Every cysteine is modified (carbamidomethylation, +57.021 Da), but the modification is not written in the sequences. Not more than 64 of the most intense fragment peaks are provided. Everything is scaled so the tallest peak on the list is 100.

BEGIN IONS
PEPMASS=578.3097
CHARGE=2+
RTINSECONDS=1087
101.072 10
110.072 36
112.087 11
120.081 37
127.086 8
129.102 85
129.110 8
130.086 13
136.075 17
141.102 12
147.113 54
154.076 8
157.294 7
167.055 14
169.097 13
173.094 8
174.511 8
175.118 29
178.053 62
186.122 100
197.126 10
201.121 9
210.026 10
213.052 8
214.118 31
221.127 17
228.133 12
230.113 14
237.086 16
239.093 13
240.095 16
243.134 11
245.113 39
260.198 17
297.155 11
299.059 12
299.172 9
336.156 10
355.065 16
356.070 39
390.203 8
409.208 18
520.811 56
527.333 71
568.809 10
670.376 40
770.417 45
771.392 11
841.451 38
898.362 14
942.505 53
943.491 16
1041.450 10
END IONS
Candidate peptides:
1. NVTAGAN(+0.98)PVGVR: 0.85
PTMs: deamidation on N7
Theoretical neutral mass: 1154.6044 Da
Mass error: +0.4 ppm
Backbone bonds with an ion: 5 of 11
Measured neutral mass: 1154.605 Da
Order not shown by the fragments: N1-V2, G5-N7, P8-V11
Ion assignments:
* 175.12 = y1
* 527.33 = y5
* 770.42 = y8
* 841.45 = y9
* 942.51 = y10
* 214.12 = b2
* 297.16 = b3-H2O
* 186.12 = a2
* 230.11 = TAG internal
* 112.09 = Imm-R-NH3

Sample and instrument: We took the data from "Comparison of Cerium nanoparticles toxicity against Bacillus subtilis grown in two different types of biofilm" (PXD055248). Source species: Bacillus subtilis. Experimental condition: strain: NCIB3610. Proteins were cut into peptides with trypsin. Instrument for these spectra: Q Exactive.